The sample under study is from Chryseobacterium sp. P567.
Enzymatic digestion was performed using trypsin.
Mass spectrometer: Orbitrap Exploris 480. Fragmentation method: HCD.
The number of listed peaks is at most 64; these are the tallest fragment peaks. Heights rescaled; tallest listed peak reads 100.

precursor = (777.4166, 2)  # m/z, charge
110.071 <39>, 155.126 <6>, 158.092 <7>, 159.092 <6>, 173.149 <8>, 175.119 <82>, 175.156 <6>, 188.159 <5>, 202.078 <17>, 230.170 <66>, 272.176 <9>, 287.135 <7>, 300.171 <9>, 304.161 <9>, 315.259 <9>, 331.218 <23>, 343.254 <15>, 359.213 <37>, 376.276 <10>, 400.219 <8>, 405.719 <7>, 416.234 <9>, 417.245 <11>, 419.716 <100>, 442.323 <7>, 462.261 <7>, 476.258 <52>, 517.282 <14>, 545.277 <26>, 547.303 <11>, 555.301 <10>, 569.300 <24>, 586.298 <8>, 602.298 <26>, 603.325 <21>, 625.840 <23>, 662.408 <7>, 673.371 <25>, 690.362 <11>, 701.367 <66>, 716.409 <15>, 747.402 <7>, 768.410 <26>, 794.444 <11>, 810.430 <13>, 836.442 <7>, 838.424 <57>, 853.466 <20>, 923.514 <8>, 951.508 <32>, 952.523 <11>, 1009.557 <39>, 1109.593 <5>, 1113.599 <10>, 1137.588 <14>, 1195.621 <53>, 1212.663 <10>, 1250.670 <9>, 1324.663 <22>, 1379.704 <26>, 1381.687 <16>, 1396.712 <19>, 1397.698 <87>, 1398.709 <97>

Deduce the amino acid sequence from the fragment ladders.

At charge 2+, a precursor m/z of 777.4166 gives a neutral mass of 1552.819 Da.

For the y series, read from the C-terminus and start from water plus a proton (19.018):
y1 175.119: +156.101 = R
y2 304.161: +129.042 = E
y3 417.245: +113.084 = L/I
y4 603.325: +186.080 = W
y5 716.409: +113.084 = L/I
y6 853.466: +137.057 = H
y(n) 1009.557: +156.091 = possibly R, or G + V (order not shown)
y(n) 1195.621: +186.064 = possibly W, or A + D, or E + G (order not shown)
MH+ - last y ion: 358.20 = E with the terminal +229.16

b series, reading in from the N-terminus, initial value a proton (1.007):
b1 359.213: +358.206 = E with the terminal +229.16
b2 416.234: +57.021 = G
b3 545.277: +129.043 = E
b4 602.298: +57.021 = G
b5 701.367: +99.069 = V
b6 838.424: +137.057 = H
b7 951.508: +113.084 = L/I
b8 1137.588: +186.080 = W
b9 1250.670: +113.082 = L/I
b10 1379.704: +129.034 = E
From the last b ion to the whole peptide (MH+ - H2O): 156.11 = R

Sequence matched: (tmt)-EGEGVHLWLER (theoretical mass 1552.820 Da). The masses do not tell L from I, so that choice is not read from the ladders.

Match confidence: confident, 99%
Fragment assignments:
| m/z | ion |
|---|---|
| 110.07 | imm. H |
| 158.09 | y1-NH3 |
| 159.09 | imm. W |
| 175.12 | y1 |
| 230.17 | whole tag |
| 272.18 | int(LW-CO) |
| 287.14 | y2-NH3 |
| 300.17 | int(LW) |
| 304.16 | y2 |
| 331.22 | a1 |
| 359.21 | b1 |
| 400.22 | y3-NH3 |
| 416.23 | b2 |
| 417.25 | y3 |
| 419.72 | b6++ |
| 476.26 | b7++ |
| 517.28 | a3 |
| 545.28 | b3 |
| 569.30 | b8++ |
| 586.30 | y4-NH3 |
| 602.30 | b4 |
| 603.33 | y4 |
| 625.84 | b9++ |
| 673.37 | a5 |
| 690.36 | b10++ |
| 701.37 | b5 |
| 716.41 | y5 |
| 768.41 | precursor-H2O++ |
| 810.43 | a6 |
| 836.44 | y6-NH3 |
| 838.42 | b6 |
| 853.47 | y6 |
| 923.51 | a7 |
| 951.51 | b7 |
| 1009.56 | y8 |
| 1109.59 | a8 |
| 1137.59 | b8 |
| 1195.62 | y10 |
| 1250.67 | b9 |
| 1379.70 | b10 |